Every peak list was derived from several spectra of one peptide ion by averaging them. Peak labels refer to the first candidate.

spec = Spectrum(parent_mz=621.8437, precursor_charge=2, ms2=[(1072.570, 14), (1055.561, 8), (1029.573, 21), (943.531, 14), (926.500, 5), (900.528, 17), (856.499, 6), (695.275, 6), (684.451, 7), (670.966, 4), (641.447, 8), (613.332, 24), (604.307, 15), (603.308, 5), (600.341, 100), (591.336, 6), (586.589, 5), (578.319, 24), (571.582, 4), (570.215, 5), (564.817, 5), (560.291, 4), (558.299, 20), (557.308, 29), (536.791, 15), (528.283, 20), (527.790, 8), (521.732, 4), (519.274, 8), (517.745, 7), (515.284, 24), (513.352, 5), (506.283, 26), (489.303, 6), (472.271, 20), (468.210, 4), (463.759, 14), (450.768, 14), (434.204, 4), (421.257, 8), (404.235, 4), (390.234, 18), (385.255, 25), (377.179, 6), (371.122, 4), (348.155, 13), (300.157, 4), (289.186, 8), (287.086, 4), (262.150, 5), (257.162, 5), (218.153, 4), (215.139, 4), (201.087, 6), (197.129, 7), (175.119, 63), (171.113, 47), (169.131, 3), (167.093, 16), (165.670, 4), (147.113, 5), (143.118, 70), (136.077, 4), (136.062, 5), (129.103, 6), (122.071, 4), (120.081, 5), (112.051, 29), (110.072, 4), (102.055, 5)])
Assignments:
102.055  immonium E
143.118  a2
171.113  b2
175.119  y1
300.157  b3
385.255  y3
463.759  y8-NH3 2+
472.271  y8 2+
513.352  y4
527.790  y9-H2O 2+
528.283  y9-NH3 2+
536.791  y9 2+
613.332  p-NH3 2+
684.451  y5
856.499  y7
926.500  y8-NH3
943.531  y8
1072.570  y9
Likeliest peptide: AVESGDK(carb)KPLR
Confidence in the match: fairly confident, 95%
Alternatives: none
Mods: carbamylation on K7; Molecular formula: C52H91N17O18; Explained intensity: 39%; Source protein: Small ribosomal subunit protein uS19 (rpsS, P0A7U3); Taxon: Escherichia coli

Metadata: Sample species: Escherichia coli. The fragmentation method was HCD.